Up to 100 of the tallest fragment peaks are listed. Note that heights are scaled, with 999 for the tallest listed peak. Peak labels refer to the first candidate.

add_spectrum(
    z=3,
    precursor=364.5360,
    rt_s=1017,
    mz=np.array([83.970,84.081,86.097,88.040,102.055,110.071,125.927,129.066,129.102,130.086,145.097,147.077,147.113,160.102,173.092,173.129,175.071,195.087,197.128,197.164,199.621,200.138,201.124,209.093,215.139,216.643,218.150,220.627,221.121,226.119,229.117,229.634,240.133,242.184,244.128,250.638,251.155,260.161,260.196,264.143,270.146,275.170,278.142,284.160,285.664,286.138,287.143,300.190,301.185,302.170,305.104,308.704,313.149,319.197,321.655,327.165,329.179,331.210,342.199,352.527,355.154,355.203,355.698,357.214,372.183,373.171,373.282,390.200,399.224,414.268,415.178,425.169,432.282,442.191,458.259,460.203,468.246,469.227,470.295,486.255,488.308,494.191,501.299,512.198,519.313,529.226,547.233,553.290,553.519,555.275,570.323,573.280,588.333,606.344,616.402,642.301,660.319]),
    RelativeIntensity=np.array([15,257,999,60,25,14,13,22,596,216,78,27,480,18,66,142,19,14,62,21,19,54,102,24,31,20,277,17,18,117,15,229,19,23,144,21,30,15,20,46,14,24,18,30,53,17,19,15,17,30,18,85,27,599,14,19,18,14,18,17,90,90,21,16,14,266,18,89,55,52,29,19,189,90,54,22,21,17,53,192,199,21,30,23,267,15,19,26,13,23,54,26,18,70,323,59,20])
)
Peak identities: imm. K-NH3 (84.081) | imm. L/I (86.097) | a1 (88.040) | imm. E (102.055) | y1-H2O (129.102) | y1-NH3 (130.086) | int(TA-CO) (145.097) | int(SS-CO) (147.077) | y1 (147.113) | y3^2 (160.102) | int(TA) (173.092) | int(SS) (175.071) | int(LT-H2O) (197.128) | y2-H2O (200.138) | y2-NH3 (201.124) | int(LT) (215.139) | y4^2 (216.643) | y2 (218.150) | b2-H2O (226.119) | b2 (244.128) | y5-H2O^2 (251.155) | y5^2 (260.161) | b5-H2O^2 (278.142) | y3-H2O (301.185) | y3-NH3 (302.170) | y3 (319.197) | b6-H2O^2 (321.655) | b3 (373.171) | y4-H2O (414.268) | y4 (432.282) | a4 (458.259) | b4-H2O (468.246) | b4-NH3 (469.227) | b4 (486.255) | y5-H2O (501.299) | y5 (519.313) | b5-H2O (555.275) | y6-H2O (588.333) | y6 (606.344) | b6 (660.319)
Proposed peptide: DKEISSLTAK 99%
Molecular formula: C46H82N12O18 | Matched intensity: 69% | Cleavages seen: 8 of 9 | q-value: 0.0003 | From protein: Myosin heavy chain, muscle (PSYICH_LOCUS1747, A0A9P0CBR1) | Location: 1081-1090

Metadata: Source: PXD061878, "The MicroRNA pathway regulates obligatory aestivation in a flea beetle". This one is from Psylliodes chrysocephalus. Sample conditions: material: whole body, adult females (pool of 4). Peptides were generated by digestion with trypsin. Tandem mass spectra were obtained on Q Exactive by means of HCD fragmentation.